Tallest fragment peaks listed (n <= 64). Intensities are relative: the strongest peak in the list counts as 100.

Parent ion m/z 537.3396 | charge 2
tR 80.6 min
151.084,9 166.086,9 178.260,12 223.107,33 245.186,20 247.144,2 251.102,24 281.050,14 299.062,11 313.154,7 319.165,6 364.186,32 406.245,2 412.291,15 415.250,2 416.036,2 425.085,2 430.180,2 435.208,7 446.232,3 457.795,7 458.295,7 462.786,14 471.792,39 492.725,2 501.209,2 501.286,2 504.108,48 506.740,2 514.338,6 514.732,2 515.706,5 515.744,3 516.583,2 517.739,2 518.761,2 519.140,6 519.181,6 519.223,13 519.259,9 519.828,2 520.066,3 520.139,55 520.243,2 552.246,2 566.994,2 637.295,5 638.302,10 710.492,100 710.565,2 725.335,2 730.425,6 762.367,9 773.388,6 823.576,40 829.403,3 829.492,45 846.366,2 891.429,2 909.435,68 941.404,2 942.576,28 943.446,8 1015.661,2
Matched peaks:
- 710.492: y6
- 829.492: b7
- 823.576: y7
- 471.792: b8++
- 223.107: a2
- 364.186: b3
- 942.576: b8
- 251.102: b2
- 245.186: y2
- 412.291: y7++
- 462.786: b8-H2O++
- 730.425: b6
- 415.250: b7++
- 406.245: b7-H2O++
Likeliest peptide: SYLPRIVLL
Assignment confidence: secure, 99%
Calculated monoisotopic mass: 1072.6645 Da | Protein match: Ras guanyl-releasing protein 3 (RASGRP3, Q8IV61) | Position in protein: 32-40

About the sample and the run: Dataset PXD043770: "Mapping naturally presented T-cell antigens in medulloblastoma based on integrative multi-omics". Sample source (organism): Homo sapiens. Sample details: material: brain tumor tissue; clinical group: medulloblastoma; extract: HLA class I immunoprecipitation (W6/32). The samples were not digested with a protease. Fragment spectra were generated by CID and measured on Orbitrap Fusion Lumos.